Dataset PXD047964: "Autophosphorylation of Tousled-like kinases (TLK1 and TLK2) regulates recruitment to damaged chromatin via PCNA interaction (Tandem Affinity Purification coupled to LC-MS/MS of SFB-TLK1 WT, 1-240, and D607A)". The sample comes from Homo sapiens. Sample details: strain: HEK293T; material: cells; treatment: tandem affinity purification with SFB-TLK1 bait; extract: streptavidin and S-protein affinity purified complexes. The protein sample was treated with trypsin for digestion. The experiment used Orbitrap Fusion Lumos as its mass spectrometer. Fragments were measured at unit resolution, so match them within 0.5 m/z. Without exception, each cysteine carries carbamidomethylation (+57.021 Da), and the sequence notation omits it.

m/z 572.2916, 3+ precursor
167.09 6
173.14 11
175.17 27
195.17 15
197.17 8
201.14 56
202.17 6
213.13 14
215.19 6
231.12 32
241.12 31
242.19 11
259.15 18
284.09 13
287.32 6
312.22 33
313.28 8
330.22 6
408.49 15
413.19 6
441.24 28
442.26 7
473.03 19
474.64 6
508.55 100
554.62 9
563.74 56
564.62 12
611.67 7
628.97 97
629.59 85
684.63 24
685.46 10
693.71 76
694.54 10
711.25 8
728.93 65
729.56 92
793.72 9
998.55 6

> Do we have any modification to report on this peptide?
Modifications to report: none.

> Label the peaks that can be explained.
* 175.17 = y1
* 231.12 = a2
* 241.12 = b2-H2O
* 259.15 = b2
* 330.22 = b3
* 408.49 = y6++
* 441.24 = b4-H2O
* 442.26 = b4-H2O isotope
* 473.03 = y7++
* 508.55 = y8++
* 628.97 = y10++
* 693.71 = y11++
* 728.93 = y12++
* 793.72 = y13++
* 998.55 = y8-NH3

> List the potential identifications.
EEAEIQAELERLER [almost certain, 99%]

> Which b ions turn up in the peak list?
b2 and b3.

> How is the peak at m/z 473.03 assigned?
For m/z 473.03, the assignment is y7++: the last 7 residues (ELERLER), charge 2+.

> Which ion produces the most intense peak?
m/z: 508.55 | Ion: y8++ | Description: the last 8 residues (AELERLER), charge 2+

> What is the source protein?
Serine/threonine-protein kinase tousled-like 1 (TLK1, Q9UKI8), residues 413 to 426; number of other genes with the same peptide: 1.